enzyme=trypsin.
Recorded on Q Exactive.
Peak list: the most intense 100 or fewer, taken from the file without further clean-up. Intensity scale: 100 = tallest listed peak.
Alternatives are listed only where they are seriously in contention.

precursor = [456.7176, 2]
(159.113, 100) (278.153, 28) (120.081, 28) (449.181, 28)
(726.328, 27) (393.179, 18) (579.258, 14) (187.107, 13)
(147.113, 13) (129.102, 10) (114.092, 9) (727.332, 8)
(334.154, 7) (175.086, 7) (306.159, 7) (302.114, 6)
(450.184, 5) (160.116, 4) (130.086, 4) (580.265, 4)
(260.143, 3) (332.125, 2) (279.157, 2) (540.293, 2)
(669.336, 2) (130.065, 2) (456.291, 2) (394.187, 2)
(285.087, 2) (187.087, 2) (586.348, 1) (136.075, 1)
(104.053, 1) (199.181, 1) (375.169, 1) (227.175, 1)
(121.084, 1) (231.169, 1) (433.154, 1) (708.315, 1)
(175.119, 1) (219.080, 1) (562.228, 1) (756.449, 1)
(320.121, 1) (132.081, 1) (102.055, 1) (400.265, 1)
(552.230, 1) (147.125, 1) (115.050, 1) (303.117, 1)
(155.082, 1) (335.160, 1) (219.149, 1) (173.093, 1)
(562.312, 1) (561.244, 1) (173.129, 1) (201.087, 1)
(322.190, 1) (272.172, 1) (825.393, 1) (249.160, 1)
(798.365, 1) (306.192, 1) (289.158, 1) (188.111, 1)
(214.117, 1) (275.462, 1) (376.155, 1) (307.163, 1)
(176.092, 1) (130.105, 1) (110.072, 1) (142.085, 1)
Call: SVFWDMK
Estimated probability: 99%
Modified residues: none
Precursor error: -0.5 ppm
Bond coverage: 6 of 6
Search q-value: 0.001
Residues the ladder does not order: none
Fragment matches: 147.113 is y(1); 278.153 is y(2); 393.179 is y(3); 579.258 is y(4); 726.328 is y(5); 825.393 is y(6); 187.107 is b(2); 129.102 is y(1)-H2O; 130.086 is y(1)-NH3; 260.143 is y(2)-H2O; 375.169 is y(3)-H2O; 376.155 is y(3)-NH3; 561.244 is y(4)-H2O; 562.228 is y(4)-NH3; 708.315 is y(5)-H2O; 159.113 is a(2); 302.114 is internal WD; 306.159 is internal FW-CO; 334.154 is internal FW; 433.154 is internal WDM; 449.181 is internal FWD; 104.053 is imm M; 120.081 is imm F; 121.084 is imm F iso1; 130.105 is y(1)-H2O iso1; 160.116 is a(2) iso1; 188.111 is b(2) iso1; 279.157 is y(2) iso1; 303.117 is internal WD iso1; 307.163 is internal FW-CO iso1; 335.160 is internal FW iso1; 394.187 is y(3) iso1; 450.184 is internal FWD iso1; 580.265 is y(4) iso1; 727.332 is y(5) iso1